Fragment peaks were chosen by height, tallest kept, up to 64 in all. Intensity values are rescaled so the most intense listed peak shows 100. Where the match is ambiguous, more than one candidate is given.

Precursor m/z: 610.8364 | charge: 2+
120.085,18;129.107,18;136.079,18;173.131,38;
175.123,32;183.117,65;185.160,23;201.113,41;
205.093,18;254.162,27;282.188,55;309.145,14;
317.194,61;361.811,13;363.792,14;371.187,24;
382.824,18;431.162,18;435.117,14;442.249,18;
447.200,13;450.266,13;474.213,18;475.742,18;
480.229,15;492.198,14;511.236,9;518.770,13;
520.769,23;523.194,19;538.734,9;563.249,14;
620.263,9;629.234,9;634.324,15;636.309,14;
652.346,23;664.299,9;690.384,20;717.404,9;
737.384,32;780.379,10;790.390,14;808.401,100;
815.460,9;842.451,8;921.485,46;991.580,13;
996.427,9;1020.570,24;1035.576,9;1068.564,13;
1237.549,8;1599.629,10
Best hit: VTVIATGFDAAR (probable, 90%)
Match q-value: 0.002; Protein match: Cell division protein FtsZ (ftsZ, P94337); Protein positions: 305-316; Precursor neutral mass: 1219.658 Da
Ion assignments: 173.131 -> a2; 317.194 -> y3; 636.309 -> y6; 790.390 -> y8-H2O; 808.401 -> y8; 921.485 -> y9

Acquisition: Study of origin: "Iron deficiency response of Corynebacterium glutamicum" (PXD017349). The sample analysed here came from Corynebacterium glutamicum ATCC 13032. Recorded for this sample: strain: ATCC 13032; genotype: wild type; material: cells; medium: glucose minimal medium; time: late exponential phase; treatment: regular iron; dose: 36 µM iron. Peptides were produced with trypsin as the protease. Acquisition was done on TripleTOF 6600.